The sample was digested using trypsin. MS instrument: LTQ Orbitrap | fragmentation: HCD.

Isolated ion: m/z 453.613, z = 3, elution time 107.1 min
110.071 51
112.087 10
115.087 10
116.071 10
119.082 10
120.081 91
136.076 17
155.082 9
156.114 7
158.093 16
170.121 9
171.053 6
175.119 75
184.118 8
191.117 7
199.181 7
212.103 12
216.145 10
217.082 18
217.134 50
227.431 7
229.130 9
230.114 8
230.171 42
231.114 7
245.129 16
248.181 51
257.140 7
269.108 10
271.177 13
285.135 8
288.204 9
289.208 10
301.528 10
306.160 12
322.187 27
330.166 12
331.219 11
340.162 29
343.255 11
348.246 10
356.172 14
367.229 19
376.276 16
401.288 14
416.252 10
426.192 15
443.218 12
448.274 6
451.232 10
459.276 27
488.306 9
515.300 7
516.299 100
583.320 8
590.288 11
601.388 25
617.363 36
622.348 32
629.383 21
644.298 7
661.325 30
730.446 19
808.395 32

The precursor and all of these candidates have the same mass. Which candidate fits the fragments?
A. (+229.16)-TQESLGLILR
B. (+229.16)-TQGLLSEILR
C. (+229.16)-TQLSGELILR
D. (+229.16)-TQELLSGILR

B
Matching the b and y ions to the spectrum gives 5 for A, 9 for B, 5 for C and 5 for D.

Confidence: 99%
Fragment matches: 175.119 [y1], 288.204 [y2], 401.288 [y3], 617.363 [y5], 730.446 [y6], 331.219 [b1], 459.276 [b2], 516.299 [b3], 629.383 [b4], 158.093 [y1-NH3], 271.177 [y2-NH3], 488.306 [a3], 601.388 [a4], 330.166 [internal LSE], 112.087 [imm. R-NH3], 230.171 [cleaved tag]